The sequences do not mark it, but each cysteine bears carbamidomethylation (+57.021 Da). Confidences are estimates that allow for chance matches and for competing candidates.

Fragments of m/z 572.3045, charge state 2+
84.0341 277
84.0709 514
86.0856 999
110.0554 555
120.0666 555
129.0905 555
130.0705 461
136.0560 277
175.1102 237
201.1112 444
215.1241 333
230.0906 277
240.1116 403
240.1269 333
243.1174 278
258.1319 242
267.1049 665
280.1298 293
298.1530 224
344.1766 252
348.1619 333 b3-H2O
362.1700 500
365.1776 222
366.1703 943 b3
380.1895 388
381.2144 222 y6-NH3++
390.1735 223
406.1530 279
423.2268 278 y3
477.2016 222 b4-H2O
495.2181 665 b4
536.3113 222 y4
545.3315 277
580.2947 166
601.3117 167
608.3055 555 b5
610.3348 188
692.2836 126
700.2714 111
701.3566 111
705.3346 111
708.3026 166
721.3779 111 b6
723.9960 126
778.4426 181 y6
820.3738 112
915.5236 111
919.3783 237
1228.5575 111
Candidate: DLHELIFEK (highly likely)
Modifications: none | Molecular formula: C53H82N12O16 | Error: -2.4 ppm | Share of listed intensity explained: 24% | Backbone bonds with an ion: 4 of 8 | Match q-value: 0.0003 | Source protein: Nicotinate phosphoribosyltransferase (pncB, O32090) | Stretches of unproven order: D1-H3, F7-K9

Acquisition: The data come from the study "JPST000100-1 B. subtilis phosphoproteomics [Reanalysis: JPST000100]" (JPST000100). The sample comes from Bacillus subtilis. Sample conditions: extract: phosphopeptide enrichment. For digestion, trypsin was used. Analysis was carried out on TripleTOF 5600.